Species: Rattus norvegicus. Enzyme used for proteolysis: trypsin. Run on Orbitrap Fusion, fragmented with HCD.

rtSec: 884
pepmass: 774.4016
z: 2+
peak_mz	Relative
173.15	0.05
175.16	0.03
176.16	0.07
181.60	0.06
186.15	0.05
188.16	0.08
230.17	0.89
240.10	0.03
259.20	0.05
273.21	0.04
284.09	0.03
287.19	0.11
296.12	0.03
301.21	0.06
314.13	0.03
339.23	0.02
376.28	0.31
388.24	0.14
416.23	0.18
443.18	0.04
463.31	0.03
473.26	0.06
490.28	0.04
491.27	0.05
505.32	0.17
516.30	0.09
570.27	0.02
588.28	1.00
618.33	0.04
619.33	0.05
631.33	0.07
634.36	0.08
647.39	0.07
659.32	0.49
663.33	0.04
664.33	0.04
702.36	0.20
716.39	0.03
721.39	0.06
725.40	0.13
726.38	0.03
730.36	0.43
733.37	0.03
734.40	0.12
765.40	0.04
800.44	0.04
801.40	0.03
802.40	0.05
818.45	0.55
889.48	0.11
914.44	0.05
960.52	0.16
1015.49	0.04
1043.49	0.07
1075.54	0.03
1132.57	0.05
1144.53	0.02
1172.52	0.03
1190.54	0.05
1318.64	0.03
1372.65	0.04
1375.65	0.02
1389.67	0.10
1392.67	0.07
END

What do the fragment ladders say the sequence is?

Precursor m/z 774.4016 at 2+ works out to 1546.789 Da neutral mass.

The y ladder begins at 19.018 (water plus a proton) and is read from the C-terminus:
y1 376.28: +357.26 = K(+229.16)
y2 505.32: +129.04 = E
y3 634.36: +129.04 = E
y4 721.39: +87.03 = S
y5 818.45: +97.06 = P
y6 889.48: +71.03 = A
y7 960.52: +71.04 = A
y8 1075.54: +115.02 = D
y9 1132.57: +57.03 = G
What remains between the final y ion and the whole peptide (MH+)? 415.23 = a gap, perhaps W, or A + D, or E + G, after taking off the terminal +229.16

b fragments, read from the N-terminus, starting with one proton (1.007):
b1 287.19: +286.18 = G with the terminal +229.16
b2 416.23: +129.04 = E
b3 473.26: +57.03 = G
b4 588.28: +115.02 = D
b5 659.32: +71.04 = A
b6 730.36: +71.04 = A
b8 914.44: +184.08 = a gap, perhaps P + S
b9 1043.49: +129.05 = E
b10 1172.52: +129.03 = E
End of the b ladder to MH+ - H2O: 357.27 = K(+229.16)

Peptide match (+229.16)-GEGDAAPSEEK(+229.16); calc. mass 1546.788 Da.

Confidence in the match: secure
Fragment annotation: y1 (376.28), y2 (505.32), y3 (634.36), y4 (721.39), y5 (818.45), y6 (889.48), y7 (960.52), y8 (1075.54), y9 (1132.57), b1 (287.19), b2 (416.23), b3 (473.26), b4 (588.28), b5 (659.32), b6 (730.36), b8 (914.44), b9 (1043.49), b10 (1172.52), y5-H2O (800.44), b4-H2O (570.27), a1 (259.20), a2 (388.24), a5 (631.33), a6 (702.36), a9 (1015.49), a10 (1144.53), prec-H2O^2 (765.40), int PSE-H2O (296.12), int PSE (314.13), int PSEE (443.18), tag ion (230.17)